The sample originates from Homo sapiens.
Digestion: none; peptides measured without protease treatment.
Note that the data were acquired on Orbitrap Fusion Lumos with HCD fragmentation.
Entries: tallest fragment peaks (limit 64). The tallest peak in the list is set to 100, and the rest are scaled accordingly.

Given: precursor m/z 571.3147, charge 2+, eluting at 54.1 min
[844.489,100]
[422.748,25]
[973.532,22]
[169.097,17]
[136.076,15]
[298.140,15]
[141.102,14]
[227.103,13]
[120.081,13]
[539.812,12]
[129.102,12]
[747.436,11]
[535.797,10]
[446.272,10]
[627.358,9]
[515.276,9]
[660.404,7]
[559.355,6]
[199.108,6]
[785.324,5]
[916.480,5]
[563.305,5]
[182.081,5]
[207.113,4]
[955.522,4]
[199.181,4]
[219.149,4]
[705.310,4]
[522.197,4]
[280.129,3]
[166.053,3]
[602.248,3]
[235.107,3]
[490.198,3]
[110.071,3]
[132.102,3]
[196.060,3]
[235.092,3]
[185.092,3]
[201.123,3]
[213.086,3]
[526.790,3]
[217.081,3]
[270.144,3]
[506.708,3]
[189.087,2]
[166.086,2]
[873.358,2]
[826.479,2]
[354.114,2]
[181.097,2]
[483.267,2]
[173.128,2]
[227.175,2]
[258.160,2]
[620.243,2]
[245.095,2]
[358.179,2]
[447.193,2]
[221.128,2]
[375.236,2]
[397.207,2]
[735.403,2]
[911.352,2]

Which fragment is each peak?
132.102 = y1; 141.102 = a2; 169.097 = b2; 185.092 = internal PS; 189.087 = internal ST; 199.108 = internal PE-28; 201.123 = y2-18; 227.103 = internal PE; 270.144 = a3; 280.129 = b3-18; 298.140 = b3; 375.236 = y3; 422.748 = y8^2+; 446.272 = y4; 526.790 = y10-18^2+; 535.797 = y10^2+; 559.355 = y5; 660.404 = y6; 747.436 = y7; 826.479 = y8-18; 844.489 = y8; 955.522 = y9-18; 973.532 = y9

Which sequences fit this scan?
APEPSTIARSL - secure

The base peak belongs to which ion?
m/z 844.489 is due to y8, that is, the last 8 residues (PSTIARSL), charge 1+.